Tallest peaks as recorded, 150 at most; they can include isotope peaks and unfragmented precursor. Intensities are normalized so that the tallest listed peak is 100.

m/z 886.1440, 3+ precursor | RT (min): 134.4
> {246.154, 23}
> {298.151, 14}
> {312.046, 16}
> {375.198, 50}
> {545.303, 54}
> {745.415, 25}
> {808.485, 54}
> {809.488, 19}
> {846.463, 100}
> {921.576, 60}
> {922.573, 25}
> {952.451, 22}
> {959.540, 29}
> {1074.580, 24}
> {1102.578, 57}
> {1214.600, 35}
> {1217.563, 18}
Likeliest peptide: TAVKPTPIILTDQGM[+15.9949]DLTSLAVEAR
How sure: good
Mods: oxidation on M15
Precursor mass error: -1.9 ppm
Matched intensity: 74%
Cleavages seen: 9 of 24
Peak labels: 246.15 is y2; 375.20 is y3; 545.30 is y5; 745.42 is y7; 846.46 is y8; 959.54 is y9; 1074.58 is y10; 808.49 is b8; 921.58 is b9; 809.49 is b8 isotope; 922.57 is b9 isotope

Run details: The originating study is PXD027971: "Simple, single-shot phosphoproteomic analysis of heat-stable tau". Species in the dataset: Macaca mulatta and Rattus norvegicus. Proteins were subjected to digestion with trypsin. Instrument | Q Exactive.